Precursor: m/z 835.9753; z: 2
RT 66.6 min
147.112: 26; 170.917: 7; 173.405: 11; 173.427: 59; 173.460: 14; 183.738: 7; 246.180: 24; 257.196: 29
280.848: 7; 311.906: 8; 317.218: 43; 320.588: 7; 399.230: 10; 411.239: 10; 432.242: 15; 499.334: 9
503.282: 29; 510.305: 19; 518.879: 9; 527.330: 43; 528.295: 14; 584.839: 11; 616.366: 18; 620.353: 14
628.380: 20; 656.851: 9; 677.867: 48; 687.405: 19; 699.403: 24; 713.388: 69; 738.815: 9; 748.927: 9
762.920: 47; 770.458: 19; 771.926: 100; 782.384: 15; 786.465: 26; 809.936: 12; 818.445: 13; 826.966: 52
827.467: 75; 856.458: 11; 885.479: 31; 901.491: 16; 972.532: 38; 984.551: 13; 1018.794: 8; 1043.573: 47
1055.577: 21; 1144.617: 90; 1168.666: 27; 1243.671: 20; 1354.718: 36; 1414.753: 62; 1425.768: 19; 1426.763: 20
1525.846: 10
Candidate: KKGNVTAADVAIADAVK
Est. probability: 0.99
Lower-ranked matches: none close
PTMs: none; Chemical formula: C72H127N21O24; Calculated monoisotopic mass: 1669.9363 Da; Share of listed intensity explained: 84%; Protein match: Glucan-binding YG repeat protein (ABID13_002364, A0ABV2FXG7); Protein positions: 501-517; Species: Enterocloster citroniae; Neutral mass: 1669.936 Da; Order taken from the database: G3-N4
Peak annotations: {"y_1": 147.112, "y_2": 246.180, "b_2": 257.196, "y_3": 317.218, "b_4-NH3": 411.239, "y_4": 432.242, "a_5": 499.334, "y_5": 503.282, "b_5-NH3": 510.305, "b_5": 527.330, "b_11++": 528.295, "b_12++": 584.839, "y_6": 616.366, "b_13++": 620.353, "b_6": 628.380, "b_14++": 677.867, "y_7": 687.405, "b_7": 699.403, "b_15++": 713.388, "b_16++": 762.920, "b_8": 770.458, "y_16++": 771.926, "y_8": 786.465, "parent-H2O++": 826.966, "parent-NH3++": 827.467, "b_9": 885.479, "y_9": 901.491, "y_10": 972.532, "b_10": 984.551, "y_11": 1043.573, "b_11": 1055.577, "y_12": 1144.617, "b_12": 1168.666, "y_13": 1243.671, "b_14": 1354.718, "y_15": 1414.753, "b_15": 1425.768, "b_15 M+1": 1426.763}

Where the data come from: Sample details: material: cell lysate; treatment: vehicle (DMSO); time: 4 h. The peptides result from digestion with trypsin. Analysis was carried out on Orbitrap Fusion.